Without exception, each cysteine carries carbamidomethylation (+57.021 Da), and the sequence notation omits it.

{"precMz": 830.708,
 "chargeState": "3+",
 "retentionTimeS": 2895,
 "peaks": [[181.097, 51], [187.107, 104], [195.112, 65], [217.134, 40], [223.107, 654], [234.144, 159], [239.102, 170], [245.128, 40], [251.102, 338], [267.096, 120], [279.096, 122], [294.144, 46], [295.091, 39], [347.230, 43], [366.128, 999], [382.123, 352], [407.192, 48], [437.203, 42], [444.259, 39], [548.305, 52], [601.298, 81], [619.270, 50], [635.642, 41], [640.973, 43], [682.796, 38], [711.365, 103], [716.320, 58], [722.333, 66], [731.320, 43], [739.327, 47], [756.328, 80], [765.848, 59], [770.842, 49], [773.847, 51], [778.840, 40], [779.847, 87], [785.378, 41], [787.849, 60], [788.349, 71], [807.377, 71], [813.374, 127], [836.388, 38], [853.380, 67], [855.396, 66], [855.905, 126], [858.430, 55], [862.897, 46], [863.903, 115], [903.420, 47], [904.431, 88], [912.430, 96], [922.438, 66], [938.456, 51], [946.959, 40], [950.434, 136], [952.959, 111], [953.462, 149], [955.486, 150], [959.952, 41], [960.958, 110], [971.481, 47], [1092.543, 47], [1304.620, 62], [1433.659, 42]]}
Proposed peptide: unidentified
Measured neutral mass: 2489.102 Da

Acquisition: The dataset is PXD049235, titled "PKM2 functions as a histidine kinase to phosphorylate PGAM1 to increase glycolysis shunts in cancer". Biological source: Homo sapiens. The peptides result from digestion with trypsin. Instrument = Q Exactive HF; fragmentation = HCD.